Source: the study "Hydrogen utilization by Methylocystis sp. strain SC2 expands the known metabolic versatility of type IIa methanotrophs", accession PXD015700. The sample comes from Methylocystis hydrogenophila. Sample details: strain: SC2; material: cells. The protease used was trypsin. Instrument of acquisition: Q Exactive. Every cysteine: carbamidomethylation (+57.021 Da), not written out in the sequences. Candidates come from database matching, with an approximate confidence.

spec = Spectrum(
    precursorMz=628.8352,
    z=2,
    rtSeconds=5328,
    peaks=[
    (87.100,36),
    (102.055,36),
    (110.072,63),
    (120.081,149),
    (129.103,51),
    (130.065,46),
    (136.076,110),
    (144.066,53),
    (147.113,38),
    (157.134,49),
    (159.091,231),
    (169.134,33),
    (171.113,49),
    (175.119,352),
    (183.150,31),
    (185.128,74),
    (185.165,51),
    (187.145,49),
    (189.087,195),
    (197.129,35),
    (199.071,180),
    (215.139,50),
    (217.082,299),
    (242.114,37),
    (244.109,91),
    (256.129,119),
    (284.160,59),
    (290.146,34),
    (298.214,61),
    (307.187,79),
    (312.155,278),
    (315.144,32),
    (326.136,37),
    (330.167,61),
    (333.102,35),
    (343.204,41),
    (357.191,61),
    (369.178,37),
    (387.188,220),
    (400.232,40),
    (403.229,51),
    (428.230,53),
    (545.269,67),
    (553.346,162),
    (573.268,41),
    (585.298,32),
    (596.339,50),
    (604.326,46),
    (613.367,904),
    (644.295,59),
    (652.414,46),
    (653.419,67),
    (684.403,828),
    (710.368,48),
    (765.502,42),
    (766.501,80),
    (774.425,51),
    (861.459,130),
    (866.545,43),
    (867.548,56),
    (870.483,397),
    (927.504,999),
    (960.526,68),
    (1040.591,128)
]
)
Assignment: DTLGWAPILDR
Estimated probability: 99%
Close rivals: none found
Modifications: none
Chemical formula: C57H89N15O17
Calculated monoisotopic mass: 1255.6561 Da
Explained intensity: 73%
Observed mass: 1255.656 Da
Residues whose order the peaks leave open: D1-T2, P7-I8
Assigned peaks: 175.12 y1 +R | 290.15 y2 +D | 403.23 y3 +L | 613.37 y5 +PI | 307.19 y5²⁺ | 684.40 y6 +A | 870.48 y7 +W | 927.50 y8 +G | 1040.59 y9 +L | 217.08 b2 +DT | 330.17 b3 +L | 387.19 b4 +G | 573.27 b5 +W | 596.34 y5-NH3 | 199.07 b2-H2O | 312.16 b3-H2O | 369.18 b4-H2O | 189.09 a2 | 545.27 a5 | 171.11 internal LG | 187.15 internal TL-CO | 197.13 internal TL-H2O | 215.14 internal TL | 244.11 internal GW | 315.14 internal GWA | 357.19 internal LGW | 428.23 internal LGWA | 159.09 immonium W
Apparently also in the isolation window: LALVSGLMAAGVR, charge 2, m/z 629.37; its peaks: 185.13 b2 | 298.21 b3 | 604.33 y6 | 774.43 y8 | 861.46 y9 | 960.53 y10